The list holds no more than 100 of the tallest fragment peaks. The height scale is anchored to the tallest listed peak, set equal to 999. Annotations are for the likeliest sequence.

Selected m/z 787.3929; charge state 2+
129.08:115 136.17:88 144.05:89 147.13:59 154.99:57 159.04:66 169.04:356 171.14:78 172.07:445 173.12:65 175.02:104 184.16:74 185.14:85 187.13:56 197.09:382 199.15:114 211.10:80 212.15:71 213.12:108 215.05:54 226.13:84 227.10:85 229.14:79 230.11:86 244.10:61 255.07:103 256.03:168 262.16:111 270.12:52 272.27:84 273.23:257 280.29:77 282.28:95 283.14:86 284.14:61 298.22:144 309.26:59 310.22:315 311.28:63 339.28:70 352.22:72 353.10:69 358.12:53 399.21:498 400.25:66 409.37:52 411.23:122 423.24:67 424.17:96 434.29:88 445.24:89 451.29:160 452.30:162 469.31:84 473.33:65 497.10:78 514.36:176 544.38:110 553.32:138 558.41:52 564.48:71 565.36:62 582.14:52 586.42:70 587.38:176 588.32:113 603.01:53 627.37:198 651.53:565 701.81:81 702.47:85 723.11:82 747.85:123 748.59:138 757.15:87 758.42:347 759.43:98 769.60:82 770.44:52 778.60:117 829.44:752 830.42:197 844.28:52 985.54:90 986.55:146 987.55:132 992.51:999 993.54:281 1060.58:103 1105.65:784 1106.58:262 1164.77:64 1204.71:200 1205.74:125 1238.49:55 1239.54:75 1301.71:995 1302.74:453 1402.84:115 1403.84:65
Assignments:
* 136.17 = imm Y
* 144.05 = a1
* 172.07 = b1
* 175.02 = y1
* 244.10 = y2-18
* 255.07 = b2-18
* 262.16 = y2
* 273.23 = b2
* 352.22 = b3-18
* 399.21 = y3
* 400.25 = y3 M+1
* 451.29 = b4-18
* 452.30 = b4-17
* 469.31 = b4
* 514.36 = y4
* 553.32 = y9(2+)
* 564.48 = b5-18
* 603.01 = y10(2+)
* 627.37 = y5
* 651.53 = y11(2+)
* 701.81 = y12(2+)
* 758.42 = y6
* 759.43 = y6 M+1
* 778.60 = precursor-18(2+)
* 829.44 = y7
* 830.42 = y7 M+1
* 992.51 = y8
* 993.54 = y8 M+1
* 1060.58 = b9
* 1105.65 = y9
* 1106.58 = y9 M+1
* 1204.71 = y10
* 1205.74 = y10 M+1
* 1301.71 = y11
* 1302.74 = y11 M+1
* 1402.84 = y12
* 1403.84 = y12 M+1
Peptide matches: {"[Carbamyl]-QTPVLYAMLDHSR": 0.75}
Precursor neutral mass: 1572.771 Da

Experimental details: The sample was obtained from Mus musculus. Protease used: trypsin. Instrument used: Orbitrap Fusion Lumos. Fragmentation used: HCD. Expect fragment mass errors of up to 0.5 m/z.